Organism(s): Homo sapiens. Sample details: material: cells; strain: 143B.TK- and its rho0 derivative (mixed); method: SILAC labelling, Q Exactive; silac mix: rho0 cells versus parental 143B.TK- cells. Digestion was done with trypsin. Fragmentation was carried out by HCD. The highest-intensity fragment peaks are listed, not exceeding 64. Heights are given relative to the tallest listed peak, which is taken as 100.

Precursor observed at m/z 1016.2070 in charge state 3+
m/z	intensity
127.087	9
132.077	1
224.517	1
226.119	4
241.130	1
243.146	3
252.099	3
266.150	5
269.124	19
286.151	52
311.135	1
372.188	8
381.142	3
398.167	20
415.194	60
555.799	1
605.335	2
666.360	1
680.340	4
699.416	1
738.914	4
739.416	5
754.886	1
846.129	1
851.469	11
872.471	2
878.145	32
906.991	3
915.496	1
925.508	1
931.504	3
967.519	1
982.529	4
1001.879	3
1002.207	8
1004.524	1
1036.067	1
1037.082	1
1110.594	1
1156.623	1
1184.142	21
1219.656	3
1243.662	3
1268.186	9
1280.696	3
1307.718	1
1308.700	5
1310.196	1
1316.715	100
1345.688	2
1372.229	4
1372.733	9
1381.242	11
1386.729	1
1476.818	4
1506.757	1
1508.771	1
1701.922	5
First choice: [Carbamyl]-NKEPPAPAQQLQPQPVAVQGPEPARVEK
Certainty: 99%
Alternative assignments: -
Mods: carbamylation on the N-terminus
Calculated monoisotopic mass: 3045.5996 Da
Intensity explained: 86%
Bond coverage: 15 of 27
Taxon: Homo sapiens
Measured neutral mass: 3045.599 Da
Fragment annotation:
ion	m/z
y6	699.42
y8 +PE	925.51
y9 +G	982.53
y10 +Q	1110.59
y10^2	555.80
y11^2 +V	605.34
y12 +A	1280.70
y14 +PV	1476.82
y14^2	738.91
y16 +PQ	1701.92
y16^2	851.47
y17^2 +Q	915.50
y19^2 +QL	1036.07
y22^2 +PAQ	1184.14
y23^2 +A	1219.66
y24^2 +P	1268.19
y25^2 +P	1316.72
y25^3	878.15
y26^2 +E	1381.24
b2 +[Carbamyl]-NK	286.15
b3 +E	415.19
b6 +PPA	680.34
b12	1345.69
y17-NH3^2	906.99
y25-H2O^2	1307.72
y26-H2O^2	1372.23
y26-NH3^2	1372.73
b2-NH3	269.12
b3-NH3	398.17
internal-QP	226.12
internal-PPA	266.15
internal-PAQQLQ	666.36
y14^2+i	739.42